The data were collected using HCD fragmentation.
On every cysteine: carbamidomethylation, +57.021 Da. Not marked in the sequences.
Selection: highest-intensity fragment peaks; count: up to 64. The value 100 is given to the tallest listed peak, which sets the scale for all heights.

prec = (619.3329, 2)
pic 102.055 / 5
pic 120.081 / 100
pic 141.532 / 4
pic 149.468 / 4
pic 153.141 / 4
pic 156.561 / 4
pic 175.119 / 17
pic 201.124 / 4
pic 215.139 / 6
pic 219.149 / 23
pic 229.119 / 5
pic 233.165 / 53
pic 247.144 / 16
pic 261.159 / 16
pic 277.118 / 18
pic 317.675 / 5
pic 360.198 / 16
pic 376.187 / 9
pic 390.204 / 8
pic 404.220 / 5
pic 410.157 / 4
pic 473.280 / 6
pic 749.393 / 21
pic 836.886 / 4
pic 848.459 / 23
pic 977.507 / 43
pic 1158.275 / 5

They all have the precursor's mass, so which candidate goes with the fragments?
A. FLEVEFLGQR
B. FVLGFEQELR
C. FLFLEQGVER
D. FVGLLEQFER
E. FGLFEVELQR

A, FLEVEFLGQR.

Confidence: 99%
What each peak is: [(102.055, "E immonium"), (120.081, "F immonium"), (175.119, "y1"), (201.124, "EV-CO internal"), (229.119, "EV internal"), (233.165, "a2"), (261.159, "b2"), (277.118, "EF internal"), (360.198, "y3"), (376.187, "VEF internal"), (390.204, "b3"), (473.280, "y4"), (749.393, "y6"), (848.459, "y7"), (977.507, "y8")]